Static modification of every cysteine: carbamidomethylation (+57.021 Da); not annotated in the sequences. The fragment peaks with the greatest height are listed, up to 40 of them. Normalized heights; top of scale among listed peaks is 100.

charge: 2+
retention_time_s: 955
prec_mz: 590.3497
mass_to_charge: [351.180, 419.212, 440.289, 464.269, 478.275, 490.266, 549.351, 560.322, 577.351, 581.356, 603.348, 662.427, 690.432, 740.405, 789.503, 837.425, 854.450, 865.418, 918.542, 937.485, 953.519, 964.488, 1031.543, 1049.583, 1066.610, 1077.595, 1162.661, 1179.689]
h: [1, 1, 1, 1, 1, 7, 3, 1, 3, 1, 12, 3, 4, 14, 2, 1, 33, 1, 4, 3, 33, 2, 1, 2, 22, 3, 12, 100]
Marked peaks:
VNH internal 351.180
y7-17^2 419.212
b4 440.289
y4 490.266
a5 549.351
b5-17 560.322
b5 577.351
y5 603.348
b6 690.432
y6 740.405
b7 789.503
y7-17 837.425
y7 854.450
b8 918.542
y8 953.519
y9-17 1049.583
y9 1066.610
precursor 1179.689
Likeliest peptide: ILVNHLVESR [0.99]
Modified residues: none
Precursor error: +6.5 ppm
Backbone bonds with an ion: 8 of 9
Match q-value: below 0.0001
Order not fixed by the main ion series: S9-R10

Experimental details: Sample: Phytophthora nicotianae. Experimental condition: material: zoospore flagella membrane fraction; time: zoospore stage; medium: V8 liquid medium, then 2% water agar for 7 days, zoospores released in water; extract: membrane-enriched (Mem-PER), SDS-PAGE gel band in-gel tryptic digest. Protease used: trypsin. The instrument used was timsTOF Pro.